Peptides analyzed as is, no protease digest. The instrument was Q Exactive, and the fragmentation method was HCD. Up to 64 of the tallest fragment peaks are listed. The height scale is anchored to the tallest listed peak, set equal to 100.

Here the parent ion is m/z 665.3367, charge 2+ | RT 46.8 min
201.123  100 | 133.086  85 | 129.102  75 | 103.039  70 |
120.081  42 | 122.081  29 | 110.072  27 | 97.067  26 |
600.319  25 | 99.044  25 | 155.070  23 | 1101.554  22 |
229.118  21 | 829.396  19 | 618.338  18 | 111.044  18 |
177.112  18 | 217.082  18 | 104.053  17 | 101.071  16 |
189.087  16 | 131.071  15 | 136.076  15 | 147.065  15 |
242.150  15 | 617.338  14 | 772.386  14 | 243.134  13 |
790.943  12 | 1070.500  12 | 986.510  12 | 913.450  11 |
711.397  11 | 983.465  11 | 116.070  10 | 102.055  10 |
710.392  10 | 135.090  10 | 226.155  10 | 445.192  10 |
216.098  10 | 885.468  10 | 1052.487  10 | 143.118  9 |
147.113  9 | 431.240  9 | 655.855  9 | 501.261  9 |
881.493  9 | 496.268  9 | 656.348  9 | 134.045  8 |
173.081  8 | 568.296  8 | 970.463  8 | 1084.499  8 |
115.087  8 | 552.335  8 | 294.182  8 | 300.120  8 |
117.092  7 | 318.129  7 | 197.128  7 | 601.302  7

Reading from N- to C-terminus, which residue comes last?
Leucine or isoleucine [L/I].

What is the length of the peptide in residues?
The peptide is 12 residues long.

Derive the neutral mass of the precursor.
M = (m/z − 1.00728) × 2 = 1328.659 Da.

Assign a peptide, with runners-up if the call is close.
DIDTLRDPGSQL
Estimated confidence: firm, 99%
Alternatives: none found

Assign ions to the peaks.
501.261 = y5, 772.386 = y7 +RD, 885.468 = y8 +L, 986.510 = y9 +T, 1101.554 = y10 +D, 229.118 = b2 +DI, 445.192 = b4 +DT, 829.396 = b7 +LRD, 983.465 = b9 +PG, 1070.500 = b10 +S, 242.150 = y2-H2O, 243.134 = y2-NH3, 1084.499 = y10-NH3, 1052.487 = b10-H2O, 201.123 = a2, 101.071 = imm. Q

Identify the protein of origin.
Cation-independent mannose-6-phosphate receptor (IGF2R, P11717), residues 214 to 225.

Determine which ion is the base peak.
It is a2 at m/z 201.123: the first 2 residues (DI), charge 1+, minus CO.